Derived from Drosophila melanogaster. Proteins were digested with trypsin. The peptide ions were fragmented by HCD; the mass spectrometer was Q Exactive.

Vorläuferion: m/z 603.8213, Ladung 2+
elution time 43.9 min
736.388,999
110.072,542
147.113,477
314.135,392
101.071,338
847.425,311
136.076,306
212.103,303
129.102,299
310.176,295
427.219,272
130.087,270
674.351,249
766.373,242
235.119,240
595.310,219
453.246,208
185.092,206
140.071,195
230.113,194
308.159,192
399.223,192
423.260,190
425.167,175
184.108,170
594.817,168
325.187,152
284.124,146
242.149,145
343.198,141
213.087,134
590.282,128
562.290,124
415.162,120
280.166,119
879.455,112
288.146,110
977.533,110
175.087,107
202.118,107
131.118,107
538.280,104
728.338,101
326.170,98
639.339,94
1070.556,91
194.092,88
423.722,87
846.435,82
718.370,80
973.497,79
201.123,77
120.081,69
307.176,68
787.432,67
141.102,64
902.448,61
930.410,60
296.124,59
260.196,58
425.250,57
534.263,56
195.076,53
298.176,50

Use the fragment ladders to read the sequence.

At charge 2+, a precursor m/z of 603.8213 gives a neutral mass of 1205.628 Da.

Beginning at water plus a proton (19.018), read the y ions from the C-terminus:
y1 147.113: +128.095 = K
y2 310.176: +163.063 = Y
y3 423.260: +113.084 = L/I
y5 639.339: +216.079 = a gap consistent with C + L/I, or D + T, or E + S
y6 736.388: +97.049 = P
y8 977.533: +241.145 = a gap consistent with L/I + Q
Remainder from the last y ion to MH+: 229.10 = a gap consistent with Q + T

b ladder, read from the N-terminal end, beginning with a proton (1.007):
b2 230.113: +229.106 = a gap consistent with Q + T
b3 343.198: +113.085 = L/I

b 343.198 plus y 736.388 differs from the neutral mass plus two protons by 128.06 = Q

So far the sequence reads <229.106>LQP<216.079>LYK, with masses in place of the unread parts. L stands for leucine or isoleucine, which have the same mass.

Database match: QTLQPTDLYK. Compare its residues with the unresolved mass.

QT weighs 229.106, for the gap of 229.106.
TD weighs 216.075, for the gap of 216.079.
Its calculated mass is 1205.629 Da, and the precursor gives 1205.628.

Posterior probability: 99%
Fragment matches: 101.071 (a1), 129.102 (y1-H2O), 130.087 (y1-NH3), 136.076 (imm(Y)), 147.113 (y1), 202.118 (a2), 212.103 (b2-H2O), 213.087 (b2-NH3), 230.113 (b2), 242.149 (int. LQ), 296.124 (int. PTD-H2O), 310.176 (y2), 314.135 (int. PTD), 325.187 (b3-H2O), 326.170 (b3-NH3), 343.198 (b3), 423.260 (y3), 423.722 (y7-H2O²⁺), 427.219 (int. PTDL), 453.246 (b4-H2O), 590.282 (int. PTDLY), 594.817 (prec-H2O²⁺), 595.310 (prec-NH3²⁺), 639.339 (y5), 718.370 (y6-H2O), 736.388 (y6), 766.373 (b7-H2O), 846.435 (y7-H2O), 847.425 (y7-NH3), 879.455 (b8-H2O), 977.533 (y8)